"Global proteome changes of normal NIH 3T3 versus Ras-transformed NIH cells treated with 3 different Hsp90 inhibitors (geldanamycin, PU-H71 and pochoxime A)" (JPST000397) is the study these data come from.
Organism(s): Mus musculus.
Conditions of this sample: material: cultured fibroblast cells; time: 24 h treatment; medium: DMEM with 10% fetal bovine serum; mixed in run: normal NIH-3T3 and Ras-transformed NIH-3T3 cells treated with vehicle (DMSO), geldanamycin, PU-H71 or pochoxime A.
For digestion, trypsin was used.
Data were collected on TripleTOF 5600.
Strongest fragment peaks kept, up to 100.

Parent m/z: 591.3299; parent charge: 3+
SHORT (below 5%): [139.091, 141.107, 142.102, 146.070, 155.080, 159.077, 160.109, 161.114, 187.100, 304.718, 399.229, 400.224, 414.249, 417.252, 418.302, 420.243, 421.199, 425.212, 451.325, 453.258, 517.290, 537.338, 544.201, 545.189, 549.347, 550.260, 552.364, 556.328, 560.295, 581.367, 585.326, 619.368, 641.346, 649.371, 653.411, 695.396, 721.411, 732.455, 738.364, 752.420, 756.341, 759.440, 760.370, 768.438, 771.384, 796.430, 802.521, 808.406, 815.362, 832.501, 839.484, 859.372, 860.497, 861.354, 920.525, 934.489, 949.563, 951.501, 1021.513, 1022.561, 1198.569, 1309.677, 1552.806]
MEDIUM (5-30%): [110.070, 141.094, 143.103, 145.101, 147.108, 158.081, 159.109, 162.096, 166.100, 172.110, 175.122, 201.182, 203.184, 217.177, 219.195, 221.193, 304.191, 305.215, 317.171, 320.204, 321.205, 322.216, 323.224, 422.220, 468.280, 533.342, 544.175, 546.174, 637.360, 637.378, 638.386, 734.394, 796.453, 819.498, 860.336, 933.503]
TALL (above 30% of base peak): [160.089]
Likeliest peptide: [iTRAQ8plex]-YIGTGHADTTK[iTRAQ8plex] (90%)
Modifications: an iTRAQ 8-plex tag on the N-terminus and an iTRAQ 8-plex tag on K11 | Precursor mass error: -2.7 ppm | Intensity explained: 15% | Cleavages seen: 10 of 10 | Source protein: Splicing factor 3B subunit 5 (Sf3b5, Q923D4) | Position in protein: 18-28 | Protein's organism: Mus musculus | Observed mass: 1770.968 Da
Peak assignments: 638.386 (b_3) | 468.280 (b_1) | 796.453 (b_5) | 110.070 (imm. H) | 305.215 (intact tag) | 933.503 (b_6) | 768.438 (y_4) | 552.364 (y_2) | 420.243 (y_5^2+) | 721.411 (b_4-H2O) | 585.326 (precursor-H2O^3+) | 451.325 (y_1) | 653.411 (y_3) | 581.367 (b_2) | 839.484 (y_5) | 517.290 (y_7^2+) | 560.295 (b_8^2+)